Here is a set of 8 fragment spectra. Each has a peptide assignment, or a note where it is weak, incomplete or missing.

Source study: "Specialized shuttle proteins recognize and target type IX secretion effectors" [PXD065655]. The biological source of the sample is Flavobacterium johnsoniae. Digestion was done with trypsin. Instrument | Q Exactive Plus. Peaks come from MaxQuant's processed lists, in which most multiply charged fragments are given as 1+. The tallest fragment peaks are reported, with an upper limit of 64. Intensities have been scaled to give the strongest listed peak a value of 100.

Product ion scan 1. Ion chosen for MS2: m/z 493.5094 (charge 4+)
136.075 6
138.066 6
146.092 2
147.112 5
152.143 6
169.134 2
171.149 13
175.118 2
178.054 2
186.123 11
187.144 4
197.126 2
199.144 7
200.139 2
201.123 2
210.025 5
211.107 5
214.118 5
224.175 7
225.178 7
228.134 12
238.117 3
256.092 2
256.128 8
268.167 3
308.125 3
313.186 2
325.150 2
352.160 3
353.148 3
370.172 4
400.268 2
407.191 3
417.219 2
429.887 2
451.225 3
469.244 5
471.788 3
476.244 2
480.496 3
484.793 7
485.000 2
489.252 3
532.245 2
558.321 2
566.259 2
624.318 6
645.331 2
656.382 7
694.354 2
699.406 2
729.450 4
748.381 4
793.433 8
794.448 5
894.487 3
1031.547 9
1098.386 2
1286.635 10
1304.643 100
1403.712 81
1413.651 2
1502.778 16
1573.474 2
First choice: [Formyl]-NLNVVVGSEHTHGAQKPR (moderate)
Matched peaks:
136.075 6 (none)
138.066 6 (none)
146.092 2 (none)
147.112 5 (none)
152.143 6 (none)
169.134 2 (none)
171.149 13 (int. VV-CO)
175.118 2 (y1)
178.054 2 (none)
186.123 11 (int. NV-CO)
187.144 4 (none)
197.126 2 (none)
199.144 7 (int. VV)
200.139 2 (none)
201.123 2 (none)
210.025 5 (none)
211.107 5 (none)
214.118 5 (int. NV)
224.175 7 (none)
225.178 7 (none)
228.134 12 (a2)
238.117 3 (b2-H2O)
256.092 2 (none)
256.128 8 (b2)
268.167 3 (none)
308.125 3 (none)
313.186 2 (int. NVV)
325.150 2 (none)
352.160 3 (b3-H2O)
353.148 3 (b3-NH3)
370.172 4 (b3)
400.268 2 (y3)
407.191 3 (none)
417.219 2 (none)
429.887 2 (none)
451.225 3 (b4-H2O)
469.244 5 (b4)
471.788 3 (none)
476.244 2 (none)
480.496 3 (none)
484.793 7 (none)
485.000 2 (none)
489.252 3 (precursor-NH3^4)
532.245 2 (none)
558.321 2 (none)
566.259 2 (none)
624.318 6 (y11^2)
645.331 2 (none)
656.382 7 (y6)
694.354 2 (none)
699.406 2 (none)
729.450 4 (none)
748.381 4 (none)
793.433 8 (y7)
794.448 5 (none)
894.487 3 (y8)
1031.547 9 (y9)
1098.386 2 (none)
1286.635 10 (y12-H2O)
1304.643 100 (y12)
1403.712 81 (y13)
1413.651 2 (none)
1502.778 16 (y14)
1573.474 2 (none)

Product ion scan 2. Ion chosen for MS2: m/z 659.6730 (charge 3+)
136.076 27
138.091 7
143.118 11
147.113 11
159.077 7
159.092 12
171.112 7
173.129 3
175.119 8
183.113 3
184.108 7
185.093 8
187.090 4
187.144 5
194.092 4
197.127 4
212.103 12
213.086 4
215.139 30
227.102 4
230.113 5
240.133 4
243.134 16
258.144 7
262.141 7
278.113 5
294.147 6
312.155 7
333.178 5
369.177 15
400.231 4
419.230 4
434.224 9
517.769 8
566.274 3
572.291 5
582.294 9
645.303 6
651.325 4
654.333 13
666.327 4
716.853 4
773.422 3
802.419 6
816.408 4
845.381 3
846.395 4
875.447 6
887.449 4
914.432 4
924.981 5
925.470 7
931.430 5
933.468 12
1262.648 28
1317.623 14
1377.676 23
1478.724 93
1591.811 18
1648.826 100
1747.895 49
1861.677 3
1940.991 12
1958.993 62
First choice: QTVGLTDVEVTYS[Formyl]RPGAR (strong)
Elemental formula: C84H137N25O30
Precursor error: +0.4 ppm
Explained intensity: 64%
Backbone bonds with an ion: 11 of 17
Matched peaks:
136.076 27 (imm Y)
138.091 7 (none)
143.118 11 (int. GL-CO)
147.113 11 (none)
159.077 7 (none)
159.092 12 (none)
171.112 7 (int. GL)
173.129 3 (none)
175.119 8 (y1)
183.113 3 (none)
184.108 7 (none)
185.093 8 (none)
187.090 4 (none)
187.144 5 (int. LT-CO)
194.092 4 (none)
197.127 4 (int. LT-H2O)
212.103 12 (b2-H2O)
213.086 4 (b2-NH3)
215.139 30 (int. LT)
227.102 4 (none)
230.113 5 (b2)
240.133 4 (int. TVG-H2O)
243.134 16 (none)
258.144 7 (int. TVG)
262.141 7 (none)
278.113 5 (none)
294.147 6 (none)
312.155 7 (b3-NH3)
333.178 5 (none)
369.177 15 (b4-NH3)
400.231 4 (y4)
419.230 4 (none)
434.224 9 (none)
517.769 8 (y9^2)
566.274 3 (none)
572.291 5 (none)
582.294 9 (y10^2)
645.303 6 (none)
651.325 4 (none)
654.333 13 (y6-NH3)
666.327 4 (none)
716.853 4 (none)
773.422 3 (none)
802.419 6 (none)
816.408 4 (y7-H2O)
845.381 3 (none)
846.395 4 (none)
875.447 6 (none)
887.449 4 (none)
914.432 4 (none)
924.981 5 (y17^2)
925.470 7 (b9-H2O)
931.430 5 (none)
933.468 12 (none)
1262.648 28 (y11)
1317.623 14 (none)
1377.676 23 (y12)
1478.724 93 (y13)
1591.811 18 (y14)
1648.826 100 (y15)
1747.895 49 (y16)
1861.677 3 (none)
1940.991 12 (none)
1958.993 62 (none)

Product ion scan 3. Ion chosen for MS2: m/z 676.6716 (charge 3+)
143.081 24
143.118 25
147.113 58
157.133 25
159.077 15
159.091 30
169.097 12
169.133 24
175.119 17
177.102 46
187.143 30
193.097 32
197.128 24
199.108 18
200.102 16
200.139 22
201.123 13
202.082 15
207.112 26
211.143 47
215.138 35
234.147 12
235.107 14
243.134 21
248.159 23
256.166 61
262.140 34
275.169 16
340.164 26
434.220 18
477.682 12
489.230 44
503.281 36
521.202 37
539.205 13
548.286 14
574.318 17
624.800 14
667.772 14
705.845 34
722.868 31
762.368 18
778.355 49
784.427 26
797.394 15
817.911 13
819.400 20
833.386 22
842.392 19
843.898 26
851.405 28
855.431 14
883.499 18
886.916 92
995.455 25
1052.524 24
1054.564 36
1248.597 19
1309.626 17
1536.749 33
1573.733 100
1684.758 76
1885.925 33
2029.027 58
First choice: AALAQYTE[Carbamidomethyl]KYEEALQDK (weak) or AALAQYTEK[Carbamidomethyl]YEEALQDK (very weak)
Same sequence; the site is what is uncertain.
Matched peaks (best match):
143.081 24 (b2)
143.118 25 (none)
147.113 58 (y1)
157.133 25 (none)
159.077 15 (none)
159.091 30 (none)
169.097 12 (none)
169.133 24 (none)
175.119 17 (none)
177.102 46 (none)
187.143 30 (none)
193.097 32 (none)
197.128 24 (none)
199.108 18 (none)
200.102 16 (int. AQ)
200.139 22 (none)
201.123 13 (none)
202.082 15 (none)
207.112 26 (none)
211.143 47 (none)
215.138 35 (none)
234.147 12 (none)
235.107 14 (none)
243.134 21 (none)
248.159 23 (none)
256.166 61 (b3)
262.140 34 (y2)
275.169 16 (none)
340.164 26 (none)
434.220 18 (none)
477.682 12 (none)
489.230 44 (y8-H2O^2)
503.281 36 (y4)
521.202 37 (none)
539.205 13 (none)
548.286 14 (none)
574.318 17 (y5)
624.800 14 (none)
667.772 14 (none)
705.845 34 (y11^2)
722.868 31 (none)
762.368 18 (none)
778.355 49 (y12-H2O^2)
784.427 26 (none)
797.394 15 (none)
817.911 13 (none)
819.400 20 (none)
833.386 22 (none)
842.392 19 (y13-H2O^2)
843.898 26 (none)
851.405 28 (y13^2)
855.431 14 (none)
883.499 18 (none)
886.916 92 (y14^2)
995.455 25 (y8)
1052.524 24 (none)
1054.564 36 (none)
1248.597 19 (none)
1309.626 17 (y10)
1536.749 33 (none)
1573.733 100 (y12)
1684.758 76 (y13-NH3)
1885.925 33 (y15)
2029.027 58 (none)

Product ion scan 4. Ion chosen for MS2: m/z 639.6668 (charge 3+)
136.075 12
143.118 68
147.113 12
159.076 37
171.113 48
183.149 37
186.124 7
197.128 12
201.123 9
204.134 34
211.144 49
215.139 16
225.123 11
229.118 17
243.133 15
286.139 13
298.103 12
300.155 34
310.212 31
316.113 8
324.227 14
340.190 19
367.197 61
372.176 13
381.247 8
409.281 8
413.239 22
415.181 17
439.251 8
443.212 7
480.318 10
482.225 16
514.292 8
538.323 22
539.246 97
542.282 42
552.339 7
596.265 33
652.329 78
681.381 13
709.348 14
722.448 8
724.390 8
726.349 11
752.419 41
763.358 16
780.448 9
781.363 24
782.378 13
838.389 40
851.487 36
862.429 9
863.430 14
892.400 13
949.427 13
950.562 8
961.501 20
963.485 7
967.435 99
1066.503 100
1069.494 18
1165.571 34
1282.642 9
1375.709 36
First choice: AVELEPLVVE[Carbamidomethyl]ELGDYGK (weak) or AVELEPLVVEE[Carbamidomethyl]LGDYGK (very weak)
Same sequence; the site is what is uncertain.
Matched peaks (best match):
136.075 12 (imm Y)
143.118 68 (a2)
147.113 12 (y1)
159.076 37 (none)
171.113 48 (b2)
183.149 37 (int. PL-CO)
186.124 7 (y2-H2O)
197.128 12 (none)
201.123 9 (int. VE-CO)
204.134 34 (y2)
211.144 49 (int. PL)
215.139 16 (int. EL-CO)
225.123 11 (int. EL-H2O)
229.118 17 (int. VE)
243.133 15 (int. EL)
286.139 13 (int. VE[Carbamidomethyl])
298.103 12 (int. E[Carbamidomethyl]E-H2O)
300.155 34 (b3)
310.212 31 (int. PLV)
316.113 8 (int. E[Carbamidomethyl]E)
324.227 14 (none)
340.190 19 (none)
367.197 61 (y3)
372.176 13 (int. ELE)
381.247 8 (none)
409.281 8 (int. PLVV)
413.239 22 (b4)
415.181 17 (int. VE[Carbamidomethyl]E)
439.251 8 (int. EPLV)
443.212 7 (none)
480.318 10 (none)
482.225 16 (y4)
514.292 8 (none)
538.323 22 (none)
539.246 97 (y5)
542.282 42 (b5)
552.339 7 (none)
596.265 33 (none)
652.329 78 (y6)
681.381 13 (none)
709.348 14 (none)
722.448 8 (none)
724.390 8 (int. PLVVE[Carbamidomethyl]E)
726.349 11 (none)
752.419 41 (b7)
763.358 16 (y7-H2O)
780.448 9 (none)
781.363 24 (none)
782.378 13 (none)
838.389 40 (none)
851.487 36 (b8)
862.429 9 (none)
863.430 14 (none)
892.400 13 (none)
949.427 13 (y8-H2O)
950.562 8 (b9)
961.501 20 (none)
963.485 7 (none)
967.435 99 (y8)
1066.503 100 (y9)
1069.494 18 (none)
1165.571 34 (y10)
1282.642 9 (none)
1375.709 36 (y12)

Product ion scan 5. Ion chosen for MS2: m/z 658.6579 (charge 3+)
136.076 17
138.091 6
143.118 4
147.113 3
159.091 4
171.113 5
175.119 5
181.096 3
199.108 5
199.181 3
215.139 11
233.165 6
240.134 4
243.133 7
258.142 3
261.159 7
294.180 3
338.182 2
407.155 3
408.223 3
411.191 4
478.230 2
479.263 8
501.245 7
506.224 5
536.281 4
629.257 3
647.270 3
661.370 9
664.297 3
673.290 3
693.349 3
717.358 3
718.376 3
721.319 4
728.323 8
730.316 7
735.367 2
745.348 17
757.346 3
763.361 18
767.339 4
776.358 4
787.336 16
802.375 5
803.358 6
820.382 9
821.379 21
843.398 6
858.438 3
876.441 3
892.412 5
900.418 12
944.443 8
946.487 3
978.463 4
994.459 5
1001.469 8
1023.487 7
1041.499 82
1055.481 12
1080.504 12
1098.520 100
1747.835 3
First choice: EKYENVIPTIND[Carbamidomethyl]YYR (moderate)
Matched peaks:
136.076 17 (imm Y)
138.091 6 (none)
143.118 4 (none)
147.113 3 (none)
159.091 4 (none)
171.113 5 (int. PT-CO)
175.119 5 (y1)
181.096 3 (int. PT-H2O)
199.108 5 (int. PT)
199.181 3 (none)
215.139 11 (int. TI)
233.165 6 (none)
240.134 4 (b2-H2O)
243.133 7 (none)
258.142 3 (b2)
261.159 7 (none)
294.180 3 (none)
338.182 2 (y2)
407.155 3 (int. YEN)
408.223 3 (none)
411.191 4 (none)
478.230 2 (none)
479.263 8 (none)
501.245 7 (y3)
506.224 5 (int. YENV)
536.281 4 (none)
629.257 3 (none)
647.270 3 (b5-NH3)
661.370 9 (none)
664.297 3 (b5)
673.290 3 (y4)
693.349 3 (none)
717.358 3 (none)
718.376 3 (none)
721.319 4 (none)
728.323 8 (none)
730.316 7 (none)
735.367 2 (a6)
745.348 17 (b6-H2O)
757.346 3 (none)
763.361 18 (b6)
767.339 4 (none)
776.358 4 (none)
787.336 16 (y5)
802.375 5 (none)
803.358 6 (none)
820.382 9 (none)
821.379 21 (none)
843.398 6 (none)
858.438 3 (b7-H2O)
876.441 3 (b7)
892.412 5 (none)
900.418 12 (y6)
944.443 8 (none)
946.487 3 (none)
978.463 4 (none)
994.459 5 (none)
1001.469 8 (y7)
1023.487 7 (none)
1041.499 82 (none)
1055.481 12 (none)
1080.504 12 (y8-H2O)
1098.520 100 (y8)
1747.835 3 (none)

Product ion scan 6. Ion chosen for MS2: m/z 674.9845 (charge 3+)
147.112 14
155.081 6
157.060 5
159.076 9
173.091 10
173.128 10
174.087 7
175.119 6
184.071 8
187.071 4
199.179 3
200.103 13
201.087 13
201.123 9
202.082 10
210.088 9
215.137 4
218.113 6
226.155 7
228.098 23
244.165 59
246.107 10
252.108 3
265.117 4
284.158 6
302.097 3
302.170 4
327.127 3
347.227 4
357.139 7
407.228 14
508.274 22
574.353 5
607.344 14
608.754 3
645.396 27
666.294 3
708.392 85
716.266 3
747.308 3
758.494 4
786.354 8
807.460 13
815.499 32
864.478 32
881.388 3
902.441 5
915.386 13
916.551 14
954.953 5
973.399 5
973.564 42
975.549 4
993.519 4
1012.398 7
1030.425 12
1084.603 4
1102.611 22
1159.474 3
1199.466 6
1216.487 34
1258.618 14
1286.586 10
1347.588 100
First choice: NSIGH[Carbamidomethyl]GYEDEGVTVTYPK (moderate)
Matched peaks:
147.112 14 (y1)
155.081 6 (none)
157.060 5 (none)
159.076 9 (int. EG-CO)
173.091 10 (none)
173.128 10 (int. SI-CO)
174.087 7 (a2)
175.119 6 (none)
184.071 8 (b2-H2O)
187.071 4 (int. EG)
199.179 3 (none)
200.103 13 (none)
201.087 13 (none)
201.123 9 (int. SI)
202.082 10 (b2)
210.088 9 (none)
215.137 4 (none)
218.113 6 (none)
226.155 7 (y2-H2O)
228.098 23 (none)
244.165 59 (y2)
246.107 10 (none)
252.108 3 (int. GH[Carbamidomethyl])
265.117 4 (int. TY)
284.158 6 (int. TVT-H2O)
302.097 3 (int. DEG)
302.170 4 (int. TVT)
327.127 3 (none)
347.227 4 (none)
357.139 7 (none)
407.228 14 (y3)
508.274 22 (y4)
574.353 5 (none)
607.344 14 (y5)
608.754 3 (b11^2)
645.396 27 (none)
666.294 3 (none)
708.392 85 (y6)
716.266 3 (none)
747.308 3 (none)
758.494 4 (none)
786.354 8 (b7)
807.460 13 (y7)
815.499 32 (none)
864.478 32 (y8)
881.388 3 (b16-H2O^2)
902.441 5 (y16-H2O^2)
915.386 13 (b8)
916.551 14 (none)
954.953 5 (y17^2)
973.399 5 (none)
973.564 42 (none)
975.549 4 (none)
993.519 4 (y9)
1012.398 7 (b9-H2O)
1030.425 12 (b9)
1084.603 4 (none)
1102.611 22 (none)
1159.474 3 (b10)
1199.466 6 (b11-NH3)
1216.487 34 (b11)
1258.618 14 (none)
1286.586 10 (none)
1347.588 100 (none)

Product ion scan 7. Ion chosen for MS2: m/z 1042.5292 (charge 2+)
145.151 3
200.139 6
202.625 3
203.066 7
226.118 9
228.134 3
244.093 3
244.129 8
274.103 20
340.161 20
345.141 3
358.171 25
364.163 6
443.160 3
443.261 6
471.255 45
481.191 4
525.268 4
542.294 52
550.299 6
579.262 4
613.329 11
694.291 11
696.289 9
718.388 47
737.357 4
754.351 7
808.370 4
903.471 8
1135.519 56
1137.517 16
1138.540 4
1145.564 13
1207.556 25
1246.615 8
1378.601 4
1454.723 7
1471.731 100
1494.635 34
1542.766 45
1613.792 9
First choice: [Carbamidomethyl]-VSNIAAPQTGGQGQPAGGAFAK (weak)
Matched peaks:
145.151 3 (none)
200.139 6 (y2-H2O)
202.625 3 (none)
203.066 7 (none)
226.118 9 (b2-H2O)
228.134 3 (int. NI)
244.093 3 (none)
244.129 8 (b2)
274.103 20 (none)
340.161 20 (b3-H2O)
345.141 3 (none)
358.171 25 (b3)
364.163 6 (none)
443.160 3 (none)
443.261 6 (a4)
471.255 45 (b4)
481.191 4 (none)
525.268 4 (b5-NH3)
542.294 52 (b5)
550.299 6 (y6)
579.262 4 (none)
613.329 11 (b6)
694.291 11 (none)
696.289 9 (none)
718.388 47 (y8)
737.357 4 (none)
754.351 7 (none)
808.370 4 (none)
903.471 8 (y10)
1135.519 56 (none)
1137.517 16 (none)
1138.540 4 (none)
1145.564 13 (y13)
1207.556 25 (none)
1246.615 8 (y14)
1378.601 4 (none)
1454.723 7 (none)
1471.731 100 (y16)
1494.635 34 (none)
1542.766 45 (y17)
1613.792 9 (y18)

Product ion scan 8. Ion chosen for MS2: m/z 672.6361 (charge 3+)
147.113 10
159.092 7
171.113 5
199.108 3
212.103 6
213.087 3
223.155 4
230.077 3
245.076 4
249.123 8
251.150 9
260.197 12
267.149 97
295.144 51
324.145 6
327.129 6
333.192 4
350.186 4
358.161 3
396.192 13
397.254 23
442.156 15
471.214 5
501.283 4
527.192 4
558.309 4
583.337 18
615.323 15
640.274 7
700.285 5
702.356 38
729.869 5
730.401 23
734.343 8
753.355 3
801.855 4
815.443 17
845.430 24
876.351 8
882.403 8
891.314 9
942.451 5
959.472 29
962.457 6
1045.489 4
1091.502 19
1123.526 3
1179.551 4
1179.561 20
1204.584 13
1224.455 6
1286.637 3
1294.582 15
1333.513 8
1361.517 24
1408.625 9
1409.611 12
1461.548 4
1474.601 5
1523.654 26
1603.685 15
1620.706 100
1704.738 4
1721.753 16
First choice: FFTPN[Deamidated]NDGYNDFWHIK (weak) or FFTPNN[Deamidated]DGYNDFWHIK (very weak)
Same sequence; the site is what is uncertain.
Matched peaks (best match):
147.113 10 (y1)
159.092 7 (imm W)
171.113 5 (int. TP-CO)
199.108 3 (int. TP)
212.103 6 (none)
213.087 3 (int. PN[Deamidated])
223.155 4 (int. HI-CO)
230.077 3 (int. N[Deamidated]N)
245.076 4 (none)
249.123 8 (int. FT)
251.150 9 (int. HI)
260.197 12 (y2)
267.149 97 (a2)
295.144 51 (b2)
324.145 6 (int. WH)
327.129 6 (int. PN[Deamidated]N)
333.192 4 (none)
350.186 4 (none)
358.161 3 (none)
396.192 13 (b3)
397.254 23 (y3)
442.156 15 (int. PN[Deamidated]ND)
471.214 5 (int. FWH)
501.283 4 (none)
527.192 4 (none)
558.309 4 (none)
583.337 18 (y4)
615.323 15 (none)
640.274 7 (none)
700.285 5 (none)
702.356 38 (none)
729.869 5 (none)
730.401 23 (y5)
734.343 8 (none)
753.355 3 (none)
801.855 4 (y13-H2O^2)
815.443 17 (none)
845.430 24 (y6)
876.351 8 (b8-H2O)
882.403 8 (none)
891.314 9 (none)
942.451 5 (y7-NH3)
959.472 29 (y7)
962.457 6 (none)
1045.489 4 (none)
1091.502 19 (none)
1123.526 3 (none)
1179.551 4 (none)
1179.561 20 (y9)
1204.584 13 (none)
1224.455 6 (none)
1286.637 3 (none)
1294.582 15 (y10)
1333.513 8 (none)
1361.517 24 (none)
1408.625 9 (y11)
1409.611 12 (none)
1461.548 4 (none)
1474.601 5 (none)
1523.654 26 (y12)
1603.685 15 (y13-NH3)
1620.706 100 (y13)
1704.738 4 (y14-NH3)
1721.753 16 (y14)